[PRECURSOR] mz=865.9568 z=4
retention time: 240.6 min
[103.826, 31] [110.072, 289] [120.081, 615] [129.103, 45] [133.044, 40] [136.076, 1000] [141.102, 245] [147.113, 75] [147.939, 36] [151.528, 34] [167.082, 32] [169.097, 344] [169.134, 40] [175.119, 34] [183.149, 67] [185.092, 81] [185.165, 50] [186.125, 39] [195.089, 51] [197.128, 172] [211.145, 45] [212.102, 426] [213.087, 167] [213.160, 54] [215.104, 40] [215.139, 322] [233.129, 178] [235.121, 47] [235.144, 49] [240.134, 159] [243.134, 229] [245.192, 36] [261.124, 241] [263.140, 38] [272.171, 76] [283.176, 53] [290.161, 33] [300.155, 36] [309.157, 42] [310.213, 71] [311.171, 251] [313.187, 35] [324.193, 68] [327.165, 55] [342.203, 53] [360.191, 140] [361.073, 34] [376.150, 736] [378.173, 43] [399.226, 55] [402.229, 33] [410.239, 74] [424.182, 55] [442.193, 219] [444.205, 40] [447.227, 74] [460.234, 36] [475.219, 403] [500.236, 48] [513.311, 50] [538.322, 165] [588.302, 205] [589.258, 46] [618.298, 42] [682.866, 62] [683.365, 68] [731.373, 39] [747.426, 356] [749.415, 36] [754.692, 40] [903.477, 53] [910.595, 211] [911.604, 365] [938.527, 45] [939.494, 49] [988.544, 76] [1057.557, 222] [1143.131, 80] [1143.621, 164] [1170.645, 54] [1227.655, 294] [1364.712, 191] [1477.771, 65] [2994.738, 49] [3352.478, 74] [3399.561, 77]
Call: DPYVLPAASDFPNVVIEGVLHGIFYPHLQPR (90%)
Mods: none | Calculated mass: 3459.7979 Da | Source protein: Sorting nexin-24 (SNX24, Q9Y343) | Order taken from the database: D1-P2, P6-F11, P12-L20, F24-Y25, P26-H27, L28-Q29
Identified fragments: 175.119 is y1 | 272.171 is y2 | 513.311 is y4 | 747.426 is y6 | 1057.557 is y8 | 1170.645 is y9 | 1227.655 is y10 | 1364.712 is y11 | 682.866 is y11^2 | 1143.131 is y20^2 | 213.087 is b2 | 376.150 is b3 | 475.219 is b4 | 588.302 is b5 | 185.092 is a2 | 447.227 is a4 | 141.102 is PA-CO internal | 169.097 is PA internal | 183.149 is LP-CO internal | 185.165 is VL-CO internal | 195.089 is HG internal | 211.145 is LP internal | 212.102 is PN internal | 213.160 is VL internal | 215.139 is IE-CO internal | 233.129 is PY-CO internal | 235.121 is PH internal | 235.144 is YV-CO internal | 240.134 is PAA internal | 243.134 is IE internal | 261.124 is PY internal | 263.140 is YV internal | 300.155 is IEG internal | 310.213 is VLP internal | 311.171 is PNV internal | 313.187 is NVV internal | 324.193 is VIE-H2O internal | 327.165 is PAAS internal | 342.203 is VIE internal | 360.191 is PYV internal | 399.226 is VIEG internal | 410.239 is PNVV internal | 442.193 is PAASD internal | 589.258 is PAASDF internal | 110.072 is imm. H | 120.081 is imm. F | 136.076 is imm. Y | 683.365 is y11^2+i

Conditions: Organism of origin: Homo sapiens. Sample conditions: strain: HUVEC (primary human umbilical vein endothelial cells); material: endothelial cells; treatment: interleukin 1-beta; extract: cytoplasmic fraction; method: Q Exactive, data-dependent acquisition, label-free. Proteolytic enzyme: trypsin. How were the ions fragmented? By HCD.